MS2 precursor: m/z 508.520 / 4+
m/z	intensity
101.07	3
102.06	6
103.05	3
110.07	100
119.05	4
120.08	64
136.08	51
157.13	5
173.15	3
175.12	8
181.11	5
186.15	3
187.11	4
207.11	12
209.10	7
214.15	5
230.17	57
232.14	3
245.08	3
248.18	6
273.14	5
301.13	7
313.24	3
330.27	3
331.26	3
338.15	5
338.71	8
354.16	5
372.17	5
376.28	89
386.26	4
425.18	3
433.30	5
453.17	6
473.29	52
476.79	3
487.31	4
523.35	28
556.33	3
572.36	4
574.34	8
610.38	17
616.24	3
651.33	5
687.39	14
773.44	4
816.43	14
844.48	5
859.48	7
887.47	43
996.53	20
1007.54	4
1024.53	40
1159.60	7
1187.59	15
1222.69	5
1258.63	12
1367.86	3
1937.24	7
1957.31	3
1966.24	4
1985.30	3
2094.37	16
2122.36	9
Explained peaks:
110.07 → imm(H)
376.28 → y1
120.08 → imm(F)
230.17 → whole tag
473.29 → b2
136.08 → imm(Y)
887.47 → b6
1024.53 → b7
523.35 → y2
996.53 → a7
610.38 → y3
1187.59 → b8
687.39 → b4
816.43 → b5
1258.63 → b9
1159.60 → a8
859.48 → a6
209.10 → AH internal
301.13 → HY internal
102.06 → imm(E)
453.17 → DEAH internal
372.17 → AHY internal
273.14 → HY-28 internal
844.48 → y5
338.15 → EAH internal
181.11 → AH-28 internal
572.36 → b3
773.44 → y4
1007.54 → y6
330.27 → a1
245.08 → DE internal
Rank 1: K(+229.16)DVDEAHYAYSFK(+229.16) - high; else (+229.16)-KDVDEAHYAYSFK(+229.16) - very low
Chemical formula: C88[13C]8H141N19[15N]2O27
Matched intensity: 81%
Bond coverage: 11 of 12
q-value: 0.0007
Protein match: Transcription elongation factor SPT6 (SUPT6H, Q7KZ85)
Measured neutral mass: 2030.051 Da
Order not fixed by the main ion series: K1-D2

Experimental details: Sampled organism(s): Homo sapiens. Sample conditions: strain: iPSC line with NKX2-1 GFP and SFTPC tdTomato reporters; material: iPSC-derived alveolar epithelial type 2 cells; genotype: doxycycline-inducible KRAS G12D in AAVS1; extract: whole proteome; tmt mix: doxycycline vs vehicle. enzyme=trypsin. The instrument used was Q Exactive HF-X. Note that fragments of known charge are reported as if singly charged.